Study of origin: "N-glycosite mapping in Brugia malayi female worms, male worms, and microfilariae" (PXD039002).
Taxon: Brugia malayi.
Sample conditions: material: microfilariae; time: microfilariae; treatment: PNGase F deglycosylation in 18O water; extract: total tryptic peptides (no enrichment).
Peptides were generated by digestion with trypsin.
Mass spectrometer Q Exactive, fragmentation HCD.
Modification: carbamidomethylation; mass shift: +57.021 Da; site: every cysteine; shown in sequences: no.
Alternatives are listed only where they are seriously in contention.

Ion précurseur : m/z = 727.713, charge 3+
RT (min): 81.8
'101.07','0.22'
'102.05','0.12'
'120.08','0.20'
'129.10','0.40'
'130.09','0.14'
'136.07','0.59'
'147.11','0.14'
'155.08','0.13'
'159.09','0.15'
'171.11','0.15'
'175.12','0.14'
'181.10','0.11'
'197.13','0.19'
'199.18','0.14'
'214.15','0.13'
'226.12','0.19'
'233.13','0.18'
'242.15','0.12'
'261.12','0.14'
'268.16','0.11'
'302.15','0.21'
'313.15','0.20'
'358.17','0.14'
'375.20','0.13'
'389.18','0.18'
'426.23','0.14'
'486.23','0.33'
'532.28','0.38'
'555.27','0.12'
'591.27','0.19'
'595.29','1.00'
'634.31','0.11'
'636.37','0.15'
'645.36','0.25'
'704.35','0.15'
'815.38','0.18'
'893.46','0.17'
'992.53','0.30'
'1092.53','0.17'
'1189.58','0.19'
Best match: LGPAPTNLEVPPYQITDNNK, probability 90%
Explained intensity: 79%; Cleavages seen: 9 of 19; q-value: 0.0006; Protein's organism: Brugia malayi; Measured neutral mass: 2180.117 Da; Residues whose order the peaks leave open: L1-G2, A4-E9, P12-Q14, T16-D17
Fragment matches: 101.07 immonium Q, 102.05 immonium E, 129.10 y1-H2O, 130.09 y1-NH3, 136.07 immonium Y, 147.11 y1, 155.08 internal GP, 171.11 b2, 197.13 internal VP, 214.15 internal QI-CO, 226.12 internal GPA, 233.13 internal PY-CO, 242.15 internal QI, 261.12 internal PY, 268.16 b3, 313.15 internal PTN, 358.17 y3-NH3, 375.20 y3, 389.18 internal PYQ, 426.23 internal PTNL, 486.23 internal PPYQ, 555.27 internal PTNLE, 591.27 y5, 595.29 y10^2, 634.31 b7-NH3, 704.35 y6, 815.38 y7-NH3, 893.46 b9, 992.53 b10, 1092.53 y9, 1189.58 y10